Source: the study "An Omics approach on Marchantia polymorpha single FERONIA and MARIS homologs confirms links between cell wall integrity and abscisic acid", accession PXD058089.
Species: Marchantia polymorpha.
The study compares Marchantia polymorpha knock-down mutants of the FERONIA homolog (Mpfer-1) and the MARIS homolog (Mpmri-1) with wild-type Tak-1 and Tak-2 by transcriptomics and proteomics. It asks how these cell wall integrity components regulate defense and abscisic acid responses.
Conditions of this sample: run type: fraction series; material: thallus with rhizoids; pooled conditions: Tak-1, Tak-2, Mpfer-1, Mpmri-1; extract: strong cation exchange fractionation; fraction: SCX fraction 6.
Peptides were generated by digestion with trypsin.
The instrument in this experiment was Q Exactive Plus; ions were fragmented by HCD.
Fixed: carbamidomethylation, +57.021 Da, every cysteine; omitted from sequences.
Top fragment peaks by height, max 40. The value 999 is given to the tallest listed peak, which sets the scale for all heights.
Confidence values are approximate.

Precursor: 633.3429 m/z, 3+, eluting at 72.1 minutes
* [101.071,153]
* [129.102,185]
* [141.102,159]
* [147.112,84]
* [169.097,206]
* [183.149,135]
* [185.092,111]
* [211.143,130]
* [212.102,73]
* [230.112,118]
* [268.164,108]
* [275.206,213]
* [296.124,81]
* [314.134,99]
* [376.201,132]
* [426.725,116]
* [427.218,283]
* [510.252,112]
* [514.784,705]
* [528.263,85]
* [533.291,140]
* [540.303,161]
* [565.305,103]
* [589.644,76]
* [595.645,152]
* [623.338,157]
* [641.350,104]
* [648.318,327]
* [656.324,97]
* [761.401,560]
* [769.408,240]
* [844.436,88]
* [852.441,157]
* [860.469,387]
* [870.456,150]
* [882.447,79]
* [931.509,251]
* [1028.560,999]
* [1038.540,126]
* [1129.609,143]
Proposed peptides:
1) LPSELTQTPAVLDEEKK | 95%
PTMs: none
Formula: C83H140N20O30
Backbone bonds with an ion: 14 of 16
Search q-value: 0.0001
Order not fixed by the main ion series: S3-E4
Peak identities: y1 = 147.112, y2 = 275.206, y4 = 533.291, y5 = 648.318, y6 = 761.401, y7 = 860.469, y8 = 931.509, y9 = 1028.560, y9²⁺ = 514.784, y10 = 1129.609, y10²⁺ = 565.305, y15²⁺ = 844.436, y16³⁺ = 595.645, b2 = 211.143, b4 = 427.218, b5 = 540.303, b6 = 641.350, b7 = 769.408, b8 = 870.456, b10 = 1038.540, y1-H2O = 129.102, b6-H2O = 623.338, b8-H2O = 852.441, a2 = 183.149, internal PA-CO = 141.102, internal PA = 169.097, internal PS = 185.092, internal TQ-H2O = 212.102, internal TQ = 230.112, internal PAV = 268.164, internal PSE-H2O = 296.124, internal PSE = 314.134, internal PSELT = 528.263, internal PSELTQ = 656.324, imm Q = 101.071